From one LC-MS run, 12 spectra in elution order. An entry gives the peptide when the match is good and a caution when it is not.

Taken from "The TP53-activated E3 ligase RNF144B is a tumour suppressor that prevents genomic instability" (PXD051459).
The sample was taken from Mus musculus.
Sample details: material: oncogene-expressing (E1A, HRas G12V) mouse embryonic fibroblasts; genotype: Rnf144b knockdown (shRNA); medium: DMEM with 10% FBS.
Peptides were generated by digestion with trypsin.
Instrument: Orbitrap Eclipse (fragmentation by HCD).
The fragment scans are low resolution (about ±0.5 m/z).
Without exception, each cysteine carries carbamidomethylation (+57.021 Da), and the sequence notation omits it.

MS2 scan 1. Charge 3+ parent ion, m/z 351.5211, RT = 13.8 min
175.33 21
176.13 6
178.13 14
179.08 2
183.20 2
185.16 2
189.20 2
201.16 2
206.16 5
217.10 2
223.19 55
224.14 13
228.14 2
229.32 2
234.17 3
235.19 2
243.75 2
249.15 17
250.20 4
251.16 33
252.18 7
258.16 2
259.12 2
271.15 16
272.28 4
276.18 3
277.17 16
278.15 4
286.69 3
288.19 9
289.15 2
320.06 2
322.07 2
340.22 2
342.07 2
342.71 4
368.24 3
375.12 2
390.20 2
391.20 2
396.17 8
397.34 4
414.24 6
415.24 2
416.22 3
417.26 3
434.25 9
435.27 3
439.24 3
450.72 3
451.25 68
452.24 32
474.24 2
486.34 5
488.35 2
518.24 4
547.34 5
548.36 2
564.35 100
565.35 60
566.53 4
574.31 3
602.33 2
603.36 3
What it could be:
1. ALGDGAGPAAPR | 0.50
2. anything else | 0.50
Observed mass: 1051.541 Da
Ion assignments: [(175.33, "y1+"), (185.16, "b2+"), (396.17, "b5-H2O+ or y4-H2O+")]

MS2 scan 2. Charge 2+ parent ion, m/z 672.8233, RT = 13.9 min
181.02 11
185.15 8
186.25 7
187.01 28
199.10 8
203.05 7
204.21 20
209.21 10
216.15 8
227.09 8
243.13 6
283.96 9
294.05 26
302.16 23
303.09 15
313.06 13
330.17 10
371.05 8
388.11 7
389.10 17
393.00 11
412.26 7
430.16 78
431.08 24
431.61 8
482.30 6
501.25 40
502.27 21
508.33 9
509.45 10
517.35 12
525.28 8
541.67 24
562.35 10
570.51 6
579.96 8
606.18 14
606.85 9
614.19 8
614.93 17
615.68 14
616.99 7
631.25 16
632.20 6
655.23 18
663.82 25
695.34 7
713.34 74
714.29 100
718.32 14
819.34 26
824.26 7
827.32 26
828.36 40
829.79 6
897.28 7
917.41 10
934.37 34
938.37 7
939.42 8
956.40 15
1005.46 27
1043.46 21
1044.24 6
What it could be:
1. EPLADTSNNQQK | 0.98
Observed mass: 1343.632 Da
Ion assignments: [(517.35, "y4+"), (631.25, "y5+"), (718.32, "y6+"), (819.34, "y7+"), (934.37, "y8+"), (1005.46, "y9+"), (227.09, "b2+"), (714.29, "b7+"), (828.36, "b8+"), (614.19, "y5-NH3+"), (199.10, "a2+"), (663.82, "p-H2O++"), (632.20, "y5+ M+1")]

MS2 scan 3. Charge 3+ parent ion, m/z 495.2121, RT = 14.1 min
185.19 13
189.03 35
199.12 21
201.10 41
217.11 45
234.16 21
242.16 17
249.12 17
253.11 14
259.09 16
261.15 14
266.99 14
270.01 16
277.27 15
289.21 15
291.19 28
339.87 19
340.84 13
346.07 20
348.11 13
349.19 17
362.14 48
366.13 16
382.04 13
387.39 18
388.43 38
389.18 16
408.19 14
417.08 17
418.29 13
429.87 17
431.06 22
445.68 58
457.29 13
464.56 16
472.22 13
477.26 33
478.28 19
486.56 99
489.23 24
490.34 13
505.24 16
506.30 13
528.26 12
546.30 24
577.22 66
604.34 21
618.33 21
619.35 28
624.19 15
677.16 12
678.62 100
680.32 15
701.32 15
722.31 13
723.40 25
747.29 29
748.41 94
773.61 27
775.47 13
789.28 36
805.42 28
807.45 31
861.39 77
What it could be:
1. AESEEMETSQAGSK | 0.99
Observed mass: 1482.614 Da
Ion assignments: [(234.16, "y2+"), (291.19, "y3+"), (362.14, "y4+"), (577.22, "y6+"), (339.87, "y7++"), (807.45, "y8+"), (201.10, "b2+"), (417.08, "b4+"), (546.30, "b5+"), (677.16, "b6+"), (472.22, "y5-H2O+"), (528.26, "b5-H2O+")]

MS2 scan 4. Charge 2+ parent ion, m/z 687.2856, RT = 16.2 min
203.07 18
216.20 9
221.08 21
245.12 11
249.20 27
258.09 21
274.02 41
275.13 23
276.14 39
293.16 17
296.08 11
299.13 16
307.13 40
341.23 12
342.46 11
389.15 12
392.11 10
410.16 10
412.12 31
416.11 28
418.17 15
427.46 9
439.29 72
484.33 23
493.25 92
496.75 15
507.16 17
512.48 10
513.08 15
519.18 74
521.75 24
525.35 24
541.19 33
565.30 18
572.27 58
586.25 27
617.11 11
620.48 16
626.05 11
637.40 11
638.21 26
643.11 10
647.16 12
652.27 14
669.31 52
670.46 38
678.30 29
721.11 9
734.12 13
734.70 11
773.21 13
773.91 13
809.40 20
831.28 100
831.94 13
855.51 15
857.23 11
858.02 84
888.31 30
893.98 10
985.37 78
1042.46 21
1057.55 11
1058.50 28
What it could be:
1. EDSGPGPGGTPDCK | 0.99
Observed mass: 1372.557 Da
Ion assignments: [(307.13, "y2+"), (519.18, "y4+"), (734.12, "y7+"), (831.28, "y8+"), (416.11, "y8++"), (888.31, "y9+"), (985.37, "y10+"), (493.25, "y10++"), (1042.46, "y11+"), (521.75, "y11++"), (565.30, "y12++"), (245.12, "b2+"), (389.15, "b4+"), (678.30, "p-H2O++")]

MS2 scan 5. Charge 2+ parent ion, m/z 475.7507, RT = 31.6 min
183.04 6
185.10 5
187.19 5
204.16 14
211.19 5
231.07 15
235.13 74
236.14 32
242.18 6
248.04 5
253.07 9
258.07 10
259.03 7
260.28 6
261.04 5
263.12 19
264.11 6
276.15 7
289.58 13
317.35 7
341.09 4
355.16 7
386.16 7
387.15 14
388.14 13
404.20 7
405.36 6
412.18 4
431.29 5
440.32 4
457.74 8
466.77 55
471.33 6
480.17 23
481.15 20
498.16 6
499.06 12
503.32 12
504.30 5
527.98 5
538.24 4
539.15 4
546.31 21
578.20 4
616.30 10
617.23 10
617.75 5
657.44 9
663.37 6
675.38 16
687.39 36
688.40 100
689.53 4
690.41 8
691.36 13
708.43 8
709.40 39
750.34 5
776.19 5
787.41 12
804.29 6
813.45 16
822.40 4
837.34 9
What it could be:
1. YVAAVNGEK | 0.98
Observed mass: 949.487 Da
Ion assignments: [(276.15, "y2+"), (546.31, "y5+"), (688.40, "y7+"), (787.41, "y8+"), (263.12, "b2+"), (504.30, "b5+"), (675.38, "b7+"), (804.29, "b8+"), (258.07, "y2-H2O+"), (387.15, "b4-H2O+"), (235.13, "a2+"), (466.77, "p-H2O++"), (689.53, "y7+ M+1")]

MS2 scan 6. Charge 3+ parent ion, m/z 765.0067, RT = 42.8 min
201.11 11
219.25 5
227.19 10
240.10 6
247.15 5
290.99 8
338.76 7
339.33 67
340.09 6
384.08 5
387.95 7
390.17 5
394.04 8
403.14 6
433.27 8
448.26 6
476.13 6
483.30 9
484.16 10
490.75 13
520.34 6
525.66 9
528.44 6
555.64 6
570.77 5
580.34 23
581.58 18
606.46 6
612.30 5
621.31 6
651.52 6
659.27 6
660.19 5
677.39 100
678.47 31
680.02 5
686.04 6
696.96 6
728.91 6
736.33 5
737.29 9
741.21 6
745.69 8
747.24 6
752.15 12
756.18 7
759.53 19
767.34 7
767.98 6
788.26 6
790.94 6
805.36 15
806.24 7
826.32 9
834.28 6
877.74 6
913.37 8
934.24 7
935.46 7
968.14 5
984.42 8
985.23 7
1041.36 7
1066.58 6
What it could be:
1. (pyro)-QSKPEDSASAEDMEQPPGPGPR | 0.90
Observed mass: 2291.998 Da
Ion assignments: [(483.30, "y5+"), (580.34, "y6+"), (677.39, "y7+"), (339.33, "y7++"), (805.36, "y8+"), (826.32, "b8+"), (913.37, "b9+"), (984.42, "b10+"), (737.29, "b7-H2O+"), (678.47, "y7+ M+1"), (806.24, "y8+ M+1")]

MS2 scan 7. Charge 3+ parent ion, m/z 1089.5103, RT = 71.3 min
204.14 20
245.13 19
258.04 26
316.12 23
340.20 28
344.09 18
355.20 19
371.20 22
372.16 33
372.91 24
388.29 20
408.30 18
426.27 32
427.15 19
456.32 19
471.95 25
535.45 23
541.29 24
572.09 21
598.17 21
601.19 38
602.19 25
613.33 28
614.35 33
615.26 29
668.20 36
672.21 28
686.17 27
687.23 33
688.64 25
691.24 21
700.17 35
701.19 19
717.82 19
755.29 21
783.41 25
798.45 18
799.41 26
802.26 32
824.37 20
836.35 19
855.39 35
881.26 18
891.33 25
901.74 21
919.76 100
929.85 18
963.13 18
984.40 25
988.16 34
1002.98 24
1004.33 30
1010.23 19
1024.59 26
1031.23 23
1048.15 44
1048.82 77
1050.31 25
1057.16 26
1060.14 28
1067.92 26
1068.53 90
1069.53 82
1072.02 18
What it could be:
1. EGEWGQEGMPAGAEGGCEVGGQIRPLPEQLK | 0.90
Observed mass: 3265.509 Da
Ion assignments: [(388.29, "y3+"), (614.35, "y5+"), (824.37, "y7+"), (891.33, "y16++"), (919.76, "y17++"), (1048.15, "y20++"), (755.29, "y22+++"), (316.12, "b3+"), (687.23, "b6+"), (1004.33, "b9+"), (371.20, "y3-NH3+"), (984.40, "y18++ or y28+++")]

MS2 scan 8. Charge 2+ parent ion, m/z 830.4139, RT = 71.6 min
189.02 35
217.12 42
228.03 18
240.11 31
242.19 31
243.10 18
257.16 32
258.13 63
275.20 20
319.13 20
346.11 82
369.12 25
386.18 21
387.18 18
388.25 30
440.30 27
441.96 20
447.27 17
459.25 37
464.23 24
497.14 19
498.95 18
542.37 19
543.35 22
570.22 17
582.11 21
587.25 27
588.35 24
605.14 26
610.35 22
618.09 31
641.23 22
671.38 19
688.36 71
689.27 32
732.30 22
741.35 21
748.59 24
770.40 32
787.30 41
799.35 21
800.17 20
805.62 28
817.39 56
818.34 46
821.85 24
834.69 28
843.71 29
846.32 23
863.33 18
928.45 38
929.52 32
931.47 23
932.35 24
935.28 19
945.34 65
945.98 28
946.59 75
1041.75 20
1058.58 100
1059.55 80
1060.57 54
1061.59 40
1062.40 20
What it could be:
1. SPVYGNPQETAQGRR | 0.99
Observed mass: 1658.813 Da
Ion assignments: [(388.25, "y3+"), (587.25, "y5+"), (688.36, "y6+"), (817.39, "y7+"), (945.34, "y8+"), (447.27, "b4+"), (618.09, "b6+"), (671.38, "y6-NH3+"), (799.35, "y7-H2O+"), (689.27, "y6+ M+1")]

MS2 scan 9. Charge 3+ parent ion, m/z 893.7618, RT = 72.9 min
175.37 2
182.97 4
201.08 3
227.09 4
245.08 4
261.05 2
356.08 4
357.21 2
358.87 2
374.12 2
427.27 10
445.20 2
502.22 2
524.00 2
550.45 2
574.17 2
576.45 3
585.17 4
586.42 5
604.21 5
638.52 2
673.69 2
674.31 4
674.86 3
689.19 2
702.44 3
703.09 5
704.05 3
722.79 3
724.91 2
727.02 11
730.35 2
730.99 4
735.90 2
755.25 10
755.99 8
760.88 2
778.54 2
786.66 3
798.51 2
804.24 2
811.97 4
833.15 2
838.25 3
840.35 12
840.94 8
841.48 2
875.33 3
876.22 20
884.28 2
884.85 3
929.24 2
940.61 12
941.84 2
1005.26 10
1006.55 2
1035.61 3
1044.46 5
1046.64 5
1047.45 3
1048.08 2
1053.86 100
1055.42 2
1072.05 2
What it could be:
1. EAEDEPEEAGLGPGARPGGLSGLWER | 0.99
Observed mass: 2678.264 Da
Ion assignments: [(755.25, "y15++"), (811.97, "y16++"), (840.35, "y17++"), (876.22, "y18++"), (940.61, "y19++"), (1005.26, "y20++"), (1053.86, "y21++"), (201.08, "b2+"), (445.20, "b4+"), (574.17, "b5+"), (929.24, "b8+"), (427.27, "b4-H2O+"), (727.02, "y14++ or b15++")]

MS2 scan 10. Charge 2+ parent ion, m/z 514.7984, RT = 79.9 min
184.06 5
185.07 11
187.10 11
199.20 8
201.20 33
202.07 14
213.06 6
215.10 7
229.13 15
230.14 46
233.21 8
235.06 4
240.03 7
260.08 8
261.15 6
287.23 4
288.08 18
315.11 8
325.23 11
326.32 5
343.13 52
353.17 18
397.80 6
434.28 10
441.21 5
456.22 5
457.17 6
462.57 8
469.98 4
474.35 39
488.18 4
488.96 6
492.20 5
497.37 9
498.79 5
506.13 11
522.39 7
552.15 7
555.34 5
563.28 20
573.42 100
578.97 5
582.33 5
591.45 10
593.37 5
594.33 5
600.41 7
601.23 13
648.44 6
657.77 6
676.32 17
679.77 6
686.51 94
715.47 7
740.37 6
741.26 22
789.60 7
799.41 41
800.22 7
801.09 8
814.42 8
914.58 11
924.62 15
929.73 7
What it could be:
1. NDLIVWIR | 0.99
Observed mass: 1027.582 Da
Ion assignments: [(474.35, "y3+"), (573.42, "y4+"), (287.23, "y4++"), (686.51, "y5+"), (799.41, "y6+"), (914.58, "y7+"), (230.14, "b2+"), (343.13, "b3+"), (555.34, "b5+"), (213.06, "b2-NH3+"), (325.23, "b3-H2O+"), (315.11, "a3+"), (506.13, "p-H2O++"), (800.22, "y6+ M+1")]

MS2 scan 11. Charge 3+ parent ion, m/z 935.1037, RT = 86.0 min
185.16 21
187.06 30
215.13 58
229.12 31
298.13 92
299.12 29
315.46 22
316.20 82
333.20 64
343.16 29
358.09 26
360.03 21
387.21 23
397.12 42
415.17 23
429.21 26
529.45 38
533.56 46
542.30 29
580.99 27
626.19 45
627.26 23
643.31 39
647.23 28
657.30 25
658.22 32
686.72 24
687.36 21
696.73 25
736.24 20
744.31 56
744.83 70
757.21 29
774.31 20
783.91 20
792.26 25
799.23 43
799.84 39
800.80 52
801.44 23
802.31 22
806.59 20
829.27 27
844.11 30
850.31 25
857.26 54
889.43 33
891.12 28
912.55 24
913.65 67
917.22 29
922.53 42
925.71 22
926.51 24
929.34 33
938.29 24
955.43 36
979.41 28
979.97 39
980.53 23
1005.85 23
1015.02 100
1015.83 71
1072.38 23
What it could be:
1. DLDGQESM(ox)IERTPDVQESPEDLGVK | 0.90
Observed mass: 2802.289 Da
Ion assignments: [(229.12, "b2+"), (696.73, "b12++"), (744.83, "b13++"), (1072.38, "b19++"), (316.20, "a3+"), (658.22, "b6+ or y12++"), (687.36, "b12-H2O++ or y18+++"), (757.21, "y7+ or y14++"), (929.34, "p-H2O+++")]

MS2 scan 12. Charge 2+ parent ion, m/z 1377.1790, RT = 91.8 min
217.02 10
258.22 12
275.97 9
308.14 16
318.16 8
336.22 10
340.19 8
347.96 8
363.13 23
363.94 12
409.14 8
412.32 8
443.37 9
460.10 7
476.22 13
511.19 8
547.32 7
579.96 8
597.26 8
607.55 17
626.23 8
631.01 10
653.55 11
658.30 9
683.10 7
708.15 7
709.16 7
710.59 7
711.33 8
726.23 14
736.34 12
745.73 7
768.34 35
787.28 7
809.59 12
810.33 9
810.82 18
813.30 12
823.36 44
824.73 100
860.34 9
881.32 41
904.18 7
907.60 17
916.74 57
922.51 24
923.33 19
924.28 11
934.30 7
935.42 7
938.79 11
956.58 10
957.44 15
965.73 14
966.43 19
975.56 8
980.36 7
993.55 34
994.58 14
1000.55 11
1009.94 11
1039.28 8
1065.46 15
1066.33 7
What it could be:
1. IGHTGMETEHIVDNILAVSEMLSEK | 0.99
Observed mass: 2752.343 Da
Ion assignments: [(363.13, "y3+"), (476.22, "y4+"), (736.34, "y6+"), (823.36, "y7+"), (922.51, "y8+"), (993.55, "y9+"), (308.14, "b3+"), (409.14, "b4+"), (597.26, "b6+"), (726.23, "b7+"), (768.34, "b14++"), (824.73, "b15++"), (881.32, "b16++"), (916.74, "b17++"), (975.56, "y9-H2O+"), (708.15, "b7-H2O+"), (1065.46, "a10+"), (994.58, "y9+ M+1")]